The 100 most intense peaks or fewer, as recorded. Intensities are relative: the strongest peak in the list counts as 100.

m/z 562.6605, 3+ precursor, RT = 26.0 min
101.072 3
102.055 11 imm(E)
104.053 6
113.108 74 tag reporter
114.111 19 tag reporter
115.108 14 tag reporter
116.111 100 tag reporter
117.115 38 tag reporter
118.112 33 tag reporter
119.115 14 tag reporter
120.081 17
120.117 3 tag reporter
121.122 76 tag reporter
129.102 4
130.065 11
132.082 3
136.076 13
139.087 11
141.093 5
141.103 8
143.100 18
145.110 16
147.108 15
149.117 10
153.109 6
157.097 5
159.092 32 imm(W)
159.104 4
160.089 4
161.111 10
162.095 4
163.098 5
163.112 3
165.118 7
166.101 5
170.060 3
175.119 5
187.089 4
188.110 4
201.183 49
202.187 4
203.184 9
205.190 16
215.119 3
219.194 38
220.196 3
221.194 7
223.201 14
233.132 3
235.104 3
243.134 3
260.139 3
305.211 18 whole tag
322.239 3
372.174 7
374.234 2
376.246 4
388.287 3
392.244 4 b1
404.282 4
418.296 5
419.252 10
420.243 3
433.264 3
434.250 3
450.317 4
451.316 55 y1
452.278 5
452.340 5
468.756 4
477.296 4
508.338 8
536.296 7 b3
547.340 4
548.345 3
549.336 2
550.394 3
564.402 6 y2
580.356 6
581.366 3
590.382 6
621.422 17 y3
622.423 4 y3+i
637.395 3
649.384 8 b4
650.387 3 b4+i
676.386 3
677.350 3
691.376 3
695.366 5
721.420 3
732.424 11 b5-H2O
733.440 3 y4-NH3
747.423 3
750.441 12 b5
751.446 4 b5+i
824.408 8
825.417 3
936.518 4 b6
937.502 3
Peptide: [iTRAQ8plex]-SSGLTWEGLK[iTRAQ8plex]
Confidence in the match: confident
PTMs: an iTRAQ 8-plex tag on the N-terminus and an iTRAQ 8-plex tag on K10 | Molecular formula: C62[13C]14H124N18[15N]2O22 | Calculated mass: 1684.9609 Da | Precursor mass error: -0.8 ppm | Matched intensity: 53% | Backbone bonds with an ion: 8 of 9 | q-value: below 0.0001 | Source protein: Serotransferrin (A0A3Q1FJK2) | Location: 439-448 | Order not fixed by the main ion series: S2-G3

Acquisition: Sample from Acanthochromis polyacanthus. Sample details: material: whole brain; time: juvenile, 5 weeks old; extract: protein, tryptic peptides, SCX fractionated; mixed channels: control and elevated CO2 (short-term, long-term, inter-generational) for sensitive and tolerant parental phenotypes. Protease for the digest: trypsin. Instrument used: Q Exactive HF.